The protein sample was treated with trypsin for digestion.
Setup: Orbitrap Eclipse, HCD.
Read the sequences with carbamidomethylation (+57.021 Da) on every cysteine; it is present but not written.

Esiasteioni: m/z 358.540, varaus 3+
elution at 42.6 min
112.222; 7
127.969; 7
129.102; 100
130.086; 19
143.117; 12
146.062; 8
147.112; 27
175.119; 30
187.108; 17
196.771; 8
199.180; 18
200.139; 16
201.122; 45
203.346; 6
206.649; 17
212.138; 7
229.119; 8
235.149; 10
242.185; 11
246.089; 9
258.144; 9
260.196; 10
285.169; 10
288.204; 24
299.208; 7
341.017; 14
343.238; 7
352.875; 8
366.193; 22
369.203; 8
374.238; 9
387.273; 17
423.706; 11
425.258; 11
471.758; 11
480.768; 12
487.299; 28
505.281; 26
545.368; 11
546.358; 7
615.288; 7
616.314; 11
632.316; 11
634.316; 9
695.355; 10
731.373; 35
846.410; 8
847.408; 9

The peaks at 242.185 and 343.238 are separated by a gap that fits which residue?
Observed 101.053, residue mass 101.048, matched to threonine (T).

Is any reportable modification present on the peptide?
No modification to report.

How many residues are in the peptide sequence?
9 residues in total.

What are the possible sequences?
LKTPEMNIK
Confidence: 99%

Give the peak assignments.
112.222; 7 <?>
127.969; 7 <?>
129.102; 100 <y1-H2O>
130.086; 19 <y1-NH3>
143.117; 12 <?>
146.062; 8 <?>
147.112; 27 <y1>
175.119; 30 <?>
187.108; 17 <?>
196.771; 8 <?>
199.180; 18 <?>
200.139; 16 <?>
201.122; 45 <?>
203.346; 6 <?>
206.649; 17 <?>
212.138; 7 <b4-NH3^2>
229.119; 8 <?>
235.149; 10 <?>
242.185; 11 <b2>
246.089; 9 <?>
258.144; 9 <?>
260.196; 10 <y2>
285.169; 10 <b5^2>
288.204; 24 <?>
299.208; 7 <?>
341.017; 14 <?>
343.238; 7 <b3>
352.875; 8 <?>
366.193; 22 <y6^2>
369.203; 8 <?>
374.238; 9 <y3>
387.273; 17 <?>
423.706; 11 <?>
425.258; 11 <?>
471.758; 11 <y8-H2O^2>
480.768; 12 <y8^2>
487.299; 28 <?>
505.281; 26 <y4>
545.368; 11 <?>
546.358; 7 <?>
615.288; 7 <?>
616.314; 11 <y5-H2O>
632.316; 11 <?>
634.316; 9 <y5>
695.355; 10 <?>
731.373; 35 <y6>
846.410; 8 <?>
847.408; 9 <?>

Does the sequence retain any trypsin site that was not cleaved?
Missed after K2; count 1.